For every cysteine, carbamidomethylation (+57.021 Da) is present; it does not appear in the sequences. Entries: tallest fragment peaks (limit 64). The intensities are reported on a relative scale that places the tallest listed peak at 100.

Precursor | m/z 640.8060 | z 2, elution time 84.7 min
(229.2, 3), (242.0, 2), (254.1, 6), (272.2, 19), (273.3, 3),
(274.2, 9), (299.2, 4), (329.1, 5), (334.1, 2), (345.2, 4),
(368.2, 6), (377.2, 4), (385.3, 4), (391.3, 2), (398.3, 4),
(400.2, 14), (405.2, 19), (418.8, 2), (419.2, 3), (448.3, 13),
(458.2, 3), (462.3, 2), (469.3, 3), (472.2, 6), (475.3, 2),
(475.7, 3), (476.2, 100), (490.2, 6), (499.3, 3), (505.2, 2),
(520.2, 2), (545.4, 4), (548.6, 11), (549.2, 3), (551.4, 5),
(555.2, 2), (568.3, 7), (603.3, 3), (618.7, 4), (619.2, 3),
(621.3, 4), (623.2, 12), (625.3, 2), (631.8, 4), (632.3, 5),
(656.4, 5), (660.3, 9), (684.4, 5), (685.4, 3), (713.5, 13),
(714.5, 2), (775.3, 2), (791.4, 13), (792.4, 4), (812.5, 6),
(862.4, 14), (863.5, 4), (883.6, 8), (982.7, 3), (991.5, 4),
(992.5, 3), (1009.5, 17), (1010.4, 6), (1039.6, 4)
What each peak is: y3+ +IPR 385.3, y4+ +C 545.4, y5+ +D 660.3, y6+ +M 791.4, y7+ +A 862.4, b4+ 419.2, b5+ +A 490.2, b6+ +M 621.3, b5-H2O+ 472.2, b6-H2O+ 603.3, a4+ 391.3, a5+ 462.3, y2+ or b3+ 272.2, y8+ or b9+ 1009.5, y6+ 13C 792.4, y7+ 13C 863.5
Sequence: ATVFAMDCIPR
Conf.: confident, 99%
Mods: only the fixed ones; Monoisotopic mass: 1279.6053 Da; Bonds covered: 5 of 10; Protein match: NAD(P) transhydrogenase, mitochondrial (AB1Y20_018514, A0AB34JNV4); Residues: 139-149; Protein's organism: Prymnesium parvum; Observed mass: 1279.597 Da

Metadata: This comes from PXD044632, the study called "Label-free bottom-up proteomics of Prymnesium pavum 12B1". In terms of species, the sample is from Prymnesium parvum. Experimental condition: strain: 12B1; material: lyophilized cell pellet; extract: tryptic peptides (urea/SDS lysate). Proteins were subjected to digestion with trypsin. How were the spectra acquired? On Orbitrap Fusion, using CID. MS2 resolution: low (0.5 m/z tolerance).